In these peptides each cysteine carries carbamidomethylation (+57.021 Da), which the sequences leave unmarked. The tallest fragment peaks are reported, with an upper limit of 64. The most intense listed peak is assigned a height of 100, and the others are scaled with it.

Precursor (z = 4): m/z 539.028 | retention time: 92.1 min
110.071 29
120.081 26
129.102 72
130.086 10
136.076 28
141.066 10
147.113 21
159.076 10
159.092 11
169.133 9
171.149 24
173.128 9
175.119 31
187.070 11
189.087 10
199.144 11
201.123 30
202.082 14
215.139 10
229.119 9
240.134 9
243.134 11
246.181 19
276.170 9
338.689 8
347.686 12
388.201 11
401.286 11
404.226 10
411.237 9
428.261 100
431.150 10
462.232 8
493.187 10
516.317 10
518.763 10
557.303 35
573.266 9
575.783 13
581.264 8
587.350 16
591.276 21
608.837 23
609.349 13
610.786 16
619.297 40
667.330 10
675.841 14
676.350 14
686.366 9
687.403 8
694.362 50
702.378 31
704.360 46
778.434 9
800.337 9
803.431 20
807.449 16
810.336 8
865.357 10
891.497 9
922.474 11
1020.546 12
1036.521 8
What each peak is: 175.119: y1 +R; 428.261: y4 +PGV; 557.303: y5 +E; 694.362: y6 +H; 347.686: y6++; 807.449: y7 +L; 404.226: y7++; 922.474: y8 +D; 1036.521: y9 +N; 518.763: y9++; 575.783: y10++ +N; 619.297: y11++ +S; 675.841: y12++ +L; 187.070: b2 +AD; 462.232: b4 +FK; 591.276: b5 +E; 704.360: b6 +L; 803.431: b7 +V; 411.237: y4-NH3; 676.350: y6-H2O; 610.786: y11-NH3++; 667.330: y12-NH3++; 573.266: b5-H2O; 159.076: a2; 173.128: LS-CO internal; 201.123: LS internal; 202.082: SN internal; 215.139: EL-CO internal; 229.119: DL internal; 243.134: EL internal; 276.170: FK internal; 431.150: SNND internal; 110.071: H immonium; 120.081: F immonium
Possible identities:
1. ADFKELVLSNNDLHEPGVR: very high
PTMs: none | Taxon: Mus musculus | Observed mass: 2152.083 Da

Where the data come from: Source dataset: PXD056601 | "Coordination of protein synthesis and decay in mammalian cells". Material from Mus musculus was analysed. Proteolysis: trypsin. Fragmentation by HCD; spectra measured on Orbitrap Exploris 480.